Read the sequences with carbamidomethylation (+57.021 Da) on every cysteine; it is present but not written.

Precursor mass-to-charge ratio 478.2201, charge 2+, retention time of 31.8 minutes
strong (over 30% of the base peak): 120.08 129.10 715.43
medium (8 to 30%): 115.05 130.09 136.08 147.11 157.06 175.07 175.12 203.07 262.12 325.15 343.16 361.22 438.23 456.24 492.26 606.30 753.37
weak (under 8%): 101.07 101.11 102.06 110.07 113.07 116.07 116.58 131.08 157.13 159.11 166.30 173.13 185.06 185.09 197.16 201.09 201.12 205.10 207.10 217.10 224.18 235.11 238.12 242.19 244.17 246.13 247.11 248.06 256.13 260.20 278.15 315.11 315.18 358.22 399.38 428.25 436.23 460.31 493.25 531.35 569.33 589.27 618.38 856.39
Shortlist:
- SDFNMSVR (prob. 99%)
Theoretical neutral mass: 954.4229 Da | Share of listed intensity explained: 33% | Bond coverage: 5 of 7 | From protein: Uncharacterized protein (TPE_0042, S5ZR86) | Observed mass: 954.426 Da
Assigned peaks: y1 = 175.12 | y3 = 361.22 | y4 = 492.26 | y5 = 606.30 | y6 = 753.37 | b2 = 203.07 | y4-NH3++ = 238.12 | y5-NH3 = 589.27 | b2-H2O = 185.06 | a2 = 175.07 | imm(F) = 120.08
Probable second peptide in the scan: KLPSASIIK, charge 2, m/z 478.81; its peaks: y1 = 147.11 | b2 = 242.19 | y2 = 260.20 | y4 = 460.31 | y5 = 531.35 | y6 = 618.38 | y7 = 715.43

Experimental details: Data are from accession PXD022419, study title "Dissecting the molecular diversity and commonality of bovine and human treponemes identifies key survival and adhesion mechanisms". Conditions of this sample: organism: Treponema pedis; material: cell pellet. Enzyme used for proteolysis: trypsin. MS instrument: Q Exactive.